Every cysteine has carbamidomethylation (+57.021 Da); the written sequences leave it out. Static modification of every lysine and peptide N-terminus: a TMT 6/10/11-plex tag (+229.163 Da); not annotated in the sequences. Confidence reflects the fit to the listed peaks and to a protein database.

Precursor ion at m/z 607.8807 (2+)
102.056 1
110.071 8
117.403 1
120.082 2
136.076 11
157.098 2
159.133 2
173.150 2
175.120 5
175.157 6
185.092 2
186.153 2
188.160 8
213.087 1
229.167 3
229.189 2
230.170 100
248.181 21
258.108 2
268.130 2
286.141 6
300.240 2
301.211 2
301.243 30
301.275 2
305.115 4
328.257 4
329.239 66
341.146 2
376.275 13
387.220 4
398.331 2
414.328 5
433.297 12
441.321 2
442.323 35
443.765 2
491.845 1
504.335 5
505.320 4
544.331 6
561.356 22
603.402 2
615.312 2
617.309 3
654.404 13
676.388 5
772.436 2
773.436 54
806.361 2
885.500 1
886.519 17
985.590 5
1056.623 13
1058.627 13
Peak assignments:
376.275 → y_1
433.297 → y_2
561.356 → y_3
676.388 → y_4
773.436 → y_5
387.220 → y_5²⁺
886.519 → y_6
443.765 → y_6²⁺
329.239 → b_1
442.323 → b_2
654.404 → b_4
544.331 → y_3-NH3
301.243 → a_1
414.328 → a_2
185.092 → int. PD-CO
213.087 → int. PD
341.146 → int. PDQ
230.170 → whole tag
Top hit: VLPDQGK
P(correct): 99%
Modifications: only the fixed ones | Matched intensity: 71% | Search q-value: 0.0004 | From protein: Serpin domain-containing protein (SERPINA4, A0ABI7Y024) | Taxon: Felis catus | Residues whose order the peaks leave open: none

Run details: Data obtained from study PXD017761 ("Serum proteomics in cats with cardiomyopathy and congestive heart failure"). Material from Felis catus was analysed. The sample: material: serum. enzyme=trypsin. Instrument = Q Exactive.